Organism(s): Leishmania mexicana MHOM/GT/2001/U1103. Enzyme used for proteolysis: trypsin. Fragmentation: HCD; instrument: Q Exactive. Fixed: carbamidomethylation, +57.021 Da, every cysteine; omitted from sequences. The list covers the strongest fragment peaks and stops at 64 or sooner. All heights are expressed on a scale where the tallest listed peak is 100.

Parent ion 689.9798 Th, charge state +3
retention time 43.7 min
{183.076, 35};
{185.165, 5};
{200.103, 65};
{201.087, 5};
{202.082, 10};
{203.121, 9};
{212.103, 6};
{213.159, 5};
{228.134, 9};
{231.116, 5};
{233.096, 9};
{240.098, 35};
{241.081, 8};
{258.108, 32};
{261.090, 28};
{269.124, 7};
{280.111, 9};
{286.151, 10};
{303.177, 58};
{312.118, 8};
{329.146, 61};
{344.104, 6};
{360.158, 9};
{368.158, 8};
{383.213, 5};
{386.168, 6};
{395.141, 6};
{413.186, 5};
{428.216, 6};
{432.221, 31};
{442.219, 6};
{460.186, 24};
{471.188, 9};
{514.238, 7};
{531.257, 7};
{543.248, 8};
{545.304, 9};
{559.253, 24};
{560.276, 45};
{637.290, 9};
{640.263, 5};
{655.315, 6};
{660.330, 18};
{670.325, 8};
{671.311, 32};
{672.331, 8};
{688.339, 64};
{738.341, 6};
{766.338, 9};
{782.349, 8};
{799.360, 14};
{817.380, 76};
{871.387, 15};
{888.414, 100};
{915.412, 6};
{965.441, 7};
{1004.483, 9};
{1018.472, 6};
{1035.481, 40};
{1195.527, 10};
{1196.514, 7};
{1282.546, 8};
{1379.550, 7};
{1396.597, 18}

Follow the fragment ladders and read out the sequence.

The precursor is at m/z 689.9798, its charge is 3+, and its neutral mass is 2066.918 Da.

y ladder as read from the C-terminus, with water plus a proton (19.018) as the base:
y2 303.177: +284.159 = a mass that would fit Q + R
y3 432.221: +129.044 = E
y4 560.276: +128.055 = Q
y5 688.339: +128.063 = Q
y6 817.380: +129.041 = E
y7 888.414: +71.034 = A
y8 1035.481: +147.067 = F
y9 1195.527: +160.046 = C(+57.02)
y10 1282.546: +87.019 = S
y11 1396.597: +114.051 = N
What remains between the final y ion and the whole peptide (MH+)? 671.33 = a stretch that the mass alone does not identify

b ions: N-terminus first, starting mass one proton (1.007):
b2 200.103: +199.096 = a mass that would fit A + Q
b3 329.146: +129.043 = E
b4 460.186: +131.040 = M
b5 559.253: +99.067 = V
b6 672.331: +113.078 = L/I

These singly charged ions give only part of the sequence: <gap 199.096>EMVLNSCFAEQQE<gap 284.159>. Each L may be isoleucine.

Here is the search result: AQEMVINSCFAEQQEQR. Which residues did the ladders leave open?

AQ weighs 199.096, for the gap of 199.096.
QR weighs 284.160, for the gap of 284.159.
The peptide's calculated mass is 2066.915 Da.

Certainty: confident
Fragment assignments: 183.076 = b2-NH3, 185.165 = internal-VI-CO, 200.103 = b2, 201.087 = internal-AE, 202.082 = internal-NS, 203.121 = internal-MV-CO, 213.159 = internal-VI, 228.134 = internal-IN, 231.116 = internal-MV, 233.096 = internal-EM-CO, 240.098 = internal-QE-H2O, 258.108 = internal-QE, 261.090 = internal-EM, 286.151 = y2-NH3, 303.177 = y2, 312.118 = b3-NH3, 329.146 = b3, 360.158 = internal-EMV, 368.158 = internal-EQQ-H2O, 386.168 = internal-EQQ, 395.141 = internal-SCF, 432.221 = y3, 460.186 = b4, 531.257 = a5, 543.248 = y4-NH3, 559.253 = b5, 560.276 = y4, 655.315 = b6-NH3, 670.325 = y5-H2O, 671.311 = y5-NH3, 672.331 = b6, 688.339 = y5, 799.360 = y6-H2O, 817.380 = y6, 871.387 = y7-NH3, 888.414 = y7, 1018.472 = y8-NH3, 1035.481 = y8, 1195.527 = y9, 1282.546 = y10, 1379.550 = y11-NH3, 1396.597 = y11